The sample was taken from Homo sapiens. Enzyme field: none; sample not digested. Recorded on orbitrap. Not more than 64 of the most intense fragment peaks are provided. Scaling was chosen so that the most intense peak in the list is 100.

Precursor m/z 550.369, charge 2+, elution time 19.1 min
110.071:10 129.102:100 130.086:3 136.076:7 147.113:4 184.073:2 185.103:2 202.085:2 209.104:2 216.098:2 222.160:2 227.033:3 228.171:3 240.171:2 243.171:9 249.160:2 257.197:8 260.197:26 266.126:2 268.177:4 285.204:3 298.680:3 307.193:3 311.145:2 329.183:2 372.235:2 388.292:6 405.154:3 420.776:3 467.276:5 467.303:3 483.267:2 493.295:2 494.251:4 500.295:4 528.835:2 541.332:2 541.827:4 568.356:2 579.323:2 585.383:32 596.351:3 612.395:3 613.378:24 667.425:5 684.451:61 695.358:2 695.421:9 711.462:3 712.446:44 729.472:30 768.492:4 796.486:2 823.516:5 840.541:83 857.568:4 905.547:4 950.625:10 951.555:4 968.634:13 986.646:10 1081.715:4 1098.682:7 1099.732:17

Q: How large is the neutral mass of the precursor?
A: The neutral mass is 1098.723 Da, from (m/z − 1.00728) × 2.

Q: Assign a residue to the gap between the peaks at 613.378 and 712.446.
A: The spacing comes out at 99.068. That corresponds to valine (V), residue mass 99.068.

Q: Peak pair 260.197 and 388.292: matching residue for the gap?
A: The two peaks differ by 128.095; this matches lysine (K), residue mass 128.095.

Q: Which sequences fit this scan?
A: KRSQLVKKL (prob. 99%)

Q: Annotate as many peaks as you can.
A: {"260.197": "y2", "388.292": "y3", "285.204": "b2", "372.235": "b3", "500.295": "b4", "613.378": "b5", "307.193": "b5++", "712.446": "b6", "840.541": "b7", "420.776": "b7++", "968.634": "b8", "243.171": "y2-NH3", "268.177": "b2-NH3", "483.267": "b4-NH3", "596.351": "b5-NH3", "298.680": "b5-NH3++", "695.421": "b6-NH3", "823.516": "b7-NH3", "950.625": "b8-H2O", "585.383": "a5", "684.451": "a6", "1099.732": "parent", "216.098": "internal-SQ", "228.171": "internal-VK", "257.197": "internal-KK", "329.183": "internal-SQL"}

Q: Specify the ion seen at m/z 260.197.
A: It is y2 at m/z 260.197: the last 2 residues (KL), charge 1+.

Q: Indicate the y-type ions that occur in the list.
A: y2 and y3.

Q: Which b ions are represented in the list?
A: b2, b3, b4, b5, b6, b7 and b8.

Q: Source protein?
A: Vam6/Vps39-like protein (VPS39, Q96JC1), residues 423 to 431.